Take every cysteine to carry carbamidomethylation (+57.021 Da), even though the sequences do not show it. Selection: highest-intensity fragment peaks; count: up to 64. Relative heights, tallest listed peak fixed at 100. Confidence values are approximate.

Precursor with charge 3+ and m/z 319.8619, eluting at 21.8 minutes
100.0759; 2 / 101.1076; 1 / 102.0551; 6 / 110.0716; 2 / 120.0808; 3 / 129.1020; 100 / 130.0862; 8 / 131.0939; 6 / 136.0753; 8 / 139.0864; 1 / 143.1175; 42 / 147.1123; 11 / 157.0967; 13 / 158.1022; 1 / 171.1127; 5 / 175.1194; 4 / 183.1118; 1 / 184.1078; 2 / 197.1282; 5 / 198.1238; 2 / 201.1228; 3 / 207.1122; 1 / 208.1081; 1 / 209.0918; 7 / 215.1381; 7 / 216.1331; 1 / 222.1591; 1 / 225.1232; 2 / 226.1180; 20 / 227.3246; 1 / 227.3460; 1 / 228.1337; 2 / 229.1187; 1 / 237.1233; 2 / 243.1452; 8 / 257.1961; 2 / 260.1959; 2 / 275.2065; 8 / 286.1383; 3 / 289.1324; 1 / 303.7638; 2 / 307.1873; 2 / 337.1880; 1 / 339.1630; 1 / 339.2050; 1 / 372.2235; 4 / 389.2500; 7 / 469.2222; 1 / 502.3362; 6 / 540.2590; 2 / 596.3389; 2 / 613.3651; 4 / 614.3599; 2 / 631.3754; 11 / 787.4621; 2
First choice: AVGVELNKK
Confidence: 0.99
Could also be: none in contention
Mods: none
Theoretical neutral mass: 956.5655 Da
Share of listed intensity explained: 65%
Bond coverage: 7 of 8
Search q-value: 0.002
Protein: Glutathione S-transferase D1 (GstD1, P20432)
Neutral mass: 956.564 Da
Order not shown by the fragments: A1-V2
Identified fragments: 147.1123 y1, 275.2065 y2, 389.2500 y3, 502.3362 y4, 631.3754 y5, 787.4621 y7, 171.1127 b2, 228.1337 b3, 129.1020 y1-H2O, 130.0862 y1-NH3, 257.1961 y2-H2O, 372.2235 y3-NH3, 613.3651 y5-H2O, 307.1873 y5-H2O^2, 143.1175 a2, 286.1383 int(GVE), 101.1076 Imm-K, 102.0551 Imm-E

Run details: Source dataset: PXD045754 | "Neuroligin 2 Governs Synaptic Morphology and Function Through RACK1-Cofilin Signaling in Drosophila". Sample from Drosophila melanogaster. Protease: trypsin. Acquisition details: instrument Q Exactive, fragmentation HCD.